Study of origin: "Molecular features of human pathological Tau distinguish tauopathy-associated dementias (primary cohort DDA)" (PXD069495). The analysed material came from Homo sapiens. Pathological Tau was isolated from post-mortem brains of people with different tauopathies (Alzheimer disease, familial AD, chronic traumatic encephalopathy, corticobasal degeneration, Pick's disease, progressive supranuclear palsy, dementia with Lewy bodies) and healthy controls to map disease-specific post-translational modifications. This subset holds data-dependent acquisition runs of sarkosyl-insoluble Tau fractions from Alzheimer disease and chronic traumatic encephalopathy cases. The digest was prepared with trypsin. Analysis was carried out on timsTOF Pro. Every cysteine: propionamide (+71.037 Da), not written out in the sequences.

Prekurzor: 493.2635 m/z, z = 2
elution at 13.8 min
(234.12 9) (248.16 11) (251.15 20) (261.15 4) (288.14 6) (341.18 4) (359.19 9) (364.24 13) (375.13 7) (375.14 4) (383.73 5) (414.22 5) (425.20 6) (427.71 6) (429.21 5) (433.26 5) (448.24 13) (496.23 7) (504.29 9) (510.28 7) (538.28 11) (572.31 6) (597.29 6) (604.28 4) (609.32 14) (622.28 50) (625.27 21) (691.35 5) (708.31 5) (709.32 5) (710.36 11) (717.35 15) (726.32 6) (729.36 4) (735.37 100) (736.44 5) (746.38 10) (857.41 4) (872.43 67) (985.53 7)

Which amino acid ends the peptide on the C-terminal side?
Lysine (K).

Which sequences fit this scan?
- LHLCAETK (high)

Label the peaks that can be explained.
248.16 y2; 448.24 y4; 622.28 y5; 735.37 y6; 872.43 y7; 251.15 b2; 364.24 b3; 538.28 b4; 609.32 b5; 359.19 y3-H2O; 604.28 y5-H2O; 717.35 y6-H2O; 427.71 y7-H2O(2+); 510.28 a4; 288.14 int. LC; 375.13 int. CAE

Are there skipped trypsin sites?
No.